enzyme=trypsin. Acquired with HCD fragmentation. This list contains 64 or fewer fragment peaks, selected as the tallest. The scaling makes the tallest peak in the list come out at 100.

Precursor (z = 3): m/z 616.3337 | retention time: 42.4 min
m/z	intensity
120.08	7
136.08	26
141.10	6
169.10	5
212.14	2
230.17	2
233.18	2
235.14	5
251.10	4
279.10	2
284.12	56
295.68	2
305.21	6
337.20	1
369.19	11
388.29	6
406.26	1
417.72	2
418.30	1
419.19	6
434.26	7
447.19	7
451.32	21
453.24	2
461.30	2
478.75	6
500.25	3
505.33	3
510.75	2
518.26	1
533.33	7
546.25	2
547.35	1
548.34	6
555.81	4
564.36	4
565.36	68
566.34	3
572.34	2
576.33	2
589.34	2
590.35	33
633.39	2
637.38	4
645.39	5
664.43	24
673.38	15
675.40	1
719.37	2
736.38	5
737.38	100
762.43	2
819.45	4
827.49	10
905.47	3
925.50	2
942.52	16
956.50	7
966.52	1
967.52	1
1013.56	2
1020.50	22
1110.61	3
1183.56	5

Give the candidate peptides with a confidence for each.
(+304.21)-EVGM(+15.99)PADYVNK(+304.21) [secure]

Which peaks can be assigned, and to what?
451.32,y1 +K(+304.21)
565.36,y2 +N
664.43,y3 +V
827.49,y4 +Y
942.52,y5 +D
1013.56,y6 +A
1110.61,y7 +P
555.81,y7^2
434.26,b1 +(+304.21)-E
533.33,b2 +V
590.35,b3 +G
737.38,b4 +M(+15.99)
905.47,b6 +PA
1020.50,b7 +D
1183.56,b8 +Y
547.35,y2-H2O
548.34,y2-NH3
925.50,y5-NH3
572.34,b3-H2O
673.38,b4-CH4SO
719.37,b4-H2O
956.50,b7-CH4SO
406.26,a1
505.33,a2
141.10,int. PA-CO
169.10,int. PA
251.10,int. DY-CO
279.10,int. DY
284.12,int. PAD
447.19,int. PADY
546.25,int. PADYV
136.08,imm Y
305.21,intact tag

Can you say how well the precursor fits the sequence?
Calculated m/z: 616.3337; error: 0.0 ppm.

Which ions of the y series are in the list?
y1, y2, y3, y4, y5, y6 and y7.